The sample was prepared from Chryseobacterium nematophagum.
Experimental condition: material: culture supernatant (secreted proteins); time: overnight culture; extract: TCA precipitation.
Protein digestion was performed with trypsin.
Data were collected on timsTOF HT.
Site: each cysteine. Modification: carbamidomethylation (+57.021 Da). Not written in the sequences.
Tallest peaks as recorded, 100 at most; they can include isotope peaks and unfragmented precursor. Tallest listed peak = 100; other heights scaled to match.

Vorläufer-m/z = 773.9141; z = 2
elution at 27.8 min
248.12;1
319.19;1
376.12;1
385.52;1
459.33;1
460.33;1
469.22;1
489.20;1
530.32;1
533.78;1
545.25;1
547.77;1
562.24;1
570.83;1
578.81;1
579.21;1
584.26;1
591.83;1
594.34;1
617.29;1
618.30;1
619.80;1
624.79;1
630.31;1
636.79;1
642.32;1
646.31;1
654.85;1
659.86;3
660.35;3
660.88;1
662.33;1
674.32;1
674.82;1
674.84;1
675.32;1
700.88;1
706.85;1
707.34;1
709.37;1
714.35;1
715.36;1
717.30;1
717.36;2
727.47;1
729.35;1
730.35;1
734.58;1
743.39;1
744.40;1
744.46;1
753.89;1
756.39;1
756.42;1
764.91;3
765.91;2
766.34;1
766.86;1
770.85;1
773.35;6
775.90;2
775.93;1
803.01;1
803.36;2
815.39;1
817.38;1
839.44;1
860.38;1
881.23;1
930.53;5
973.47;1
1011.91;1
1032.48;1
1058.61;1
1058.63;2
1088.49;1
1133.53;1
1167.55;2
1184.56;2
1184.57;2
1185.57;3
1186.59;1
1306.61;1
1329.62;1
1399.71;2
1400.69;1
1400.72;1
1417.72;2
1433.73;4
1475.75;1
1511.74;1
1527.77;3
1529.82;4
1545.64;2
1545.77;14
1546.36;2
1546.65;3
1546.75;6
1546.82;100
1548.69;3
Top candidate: IDMEKGEGLDLAKK (good, 90%)
Modified residues: none | Formula: C66H115N17O23S | Bond coverage: 10 of 13 | Protein match: Thioredoxin family protein (D1632_08000, A0A3M7LBY7) | Protein positions: 80-93 | Organism: Chryseobacterium nematophagum
Ion assignments: 459.33: y4+ | 489.20: b4+ | 594.34: y11++ | 659.86: y12++ | 660.35: y12++ M+1 | 674.32: b6+ | 675.32: b6+ M+1 | 717.36: y13++ | 744.46: y7+ | 764.91: precursor-H2O++ | 803.36: b7+ | 860.38: b8+ | 930.53: y9+ | 973.47: b9+ | 1058.63: y10+ | 1088.49: b10+ | 1433.73: y13+ | 1546.82: precursor+